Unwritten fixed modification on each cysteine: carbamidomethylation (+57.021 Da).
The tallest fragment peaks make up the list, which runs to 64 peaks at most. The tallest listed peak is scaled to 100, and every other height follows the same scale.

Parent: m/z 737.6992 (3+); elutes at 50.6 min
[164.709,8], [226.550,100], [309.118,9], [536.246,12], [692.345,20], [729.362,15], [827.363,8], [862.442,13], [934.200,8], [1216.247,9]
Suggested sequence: ESQNDVVQHGAALGLGVAGM(ox)GGK
Confidence: 60%
Other contenders: none
Neutral mass: 2210.076 Da
Ions assigned:
[164.709,8] ?, [226.550,100] ?, [309.118,9] ?, [536.246,12] y6, [692.345,20] y8, [729.362,15] ?, [827.363,8] ?, [862.442,13] y10, [934.200,8] ?, [1216.247,9] ?

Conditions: The sample was prepared from Fomitopsis pinicola. The digestion used trypsin. What were the spectra measured on? Orbitrap Exploris 480.